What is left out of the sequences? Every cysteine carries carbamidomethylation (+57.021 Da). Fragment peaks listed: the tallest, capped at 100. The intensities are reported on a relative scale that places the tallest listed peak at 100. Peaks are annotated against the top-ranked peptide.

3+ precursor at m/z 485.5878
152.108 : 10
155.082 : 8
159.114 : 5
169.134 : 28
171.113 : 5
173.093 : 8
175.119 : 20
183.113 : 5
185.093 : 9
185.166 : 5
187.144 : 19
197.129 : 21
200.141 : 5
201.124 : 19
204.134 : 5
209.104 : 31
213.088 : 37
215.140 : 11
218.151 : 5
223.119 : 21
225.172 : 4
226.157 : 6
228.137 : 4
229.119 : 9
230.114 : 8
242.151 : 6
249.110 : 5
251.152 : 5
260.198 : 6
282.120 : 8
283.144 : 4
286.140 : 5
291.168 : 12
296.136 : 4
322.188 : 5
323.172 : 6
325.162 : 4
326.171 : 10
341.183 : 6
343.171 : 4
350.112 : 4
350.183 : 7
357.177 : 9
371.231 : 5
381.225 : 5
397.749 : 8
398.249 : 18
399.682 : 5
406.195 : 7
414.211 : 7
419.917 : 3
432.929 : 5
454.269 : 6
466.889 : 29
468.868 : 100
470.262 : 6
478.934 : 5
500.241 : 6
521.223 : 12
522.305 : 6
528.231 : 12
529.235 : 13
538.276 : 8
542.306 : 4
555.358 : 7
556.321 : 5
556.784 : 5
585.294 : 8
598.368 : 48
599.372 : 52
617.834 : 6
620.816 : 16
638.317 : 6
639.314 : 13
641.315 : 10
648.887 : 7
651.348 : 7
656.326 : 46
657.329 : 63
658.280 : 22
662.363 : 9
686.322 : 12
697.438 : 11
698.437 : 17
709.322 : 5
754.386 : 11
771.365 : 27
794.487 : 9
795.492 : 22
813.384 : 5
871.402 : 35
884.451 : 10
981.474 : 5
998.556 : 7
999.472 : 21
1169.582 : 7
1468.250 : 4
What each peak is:
ion	m/z
y2 +GK	204.134
y3 +S	291.168
y4 +D	406.195
y5 +D	521.223
y6 +H	658.280
y7 +L	771.365
y8 +L	884.451
y9 +D	999.472
y9(2+)	500.241
y10(2+) +L	556.784
y11 +G	1169.582
y11(2+)	585.294
y12(2+) +A	620.816
y12(3+)	414.211
b2 +LT	215.140
y9-H2O	981.474
b2-H2O	197.129
a2	187.144
ID: LTAGLDLLHDDSGK
ID confidence: almost certain, 99%
Other possibilities: none in contention
Mods: none | Chemical formula: C62H103N17O23 | Mass error: +0.2 ppm | Matched intensity: 18% | Source protein: Uncharacterized protein (CHLRE_04g217933v5, A0A2K3DTG8) | Residues: 315-328 | Organism: Chlamydomonas reinhardtii | Precursor neutral mass: 1453.742 Da | Residues the ladder does not order: L1-T2, G13-K14

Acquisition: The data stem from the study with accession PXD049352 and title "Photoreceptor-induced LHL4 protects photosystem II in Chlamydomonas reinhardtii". Source species: Chlamydomonas reinhardtii. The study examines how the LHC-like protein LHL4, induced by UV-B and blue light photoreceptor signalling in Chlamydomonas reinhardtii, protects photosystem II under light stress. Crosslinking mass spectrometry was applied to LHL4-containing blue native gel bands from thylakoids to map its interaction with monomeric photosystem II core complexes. Enzymatic digestion was performed using trypsin. Data acquired on Orbitrap Exploris 480.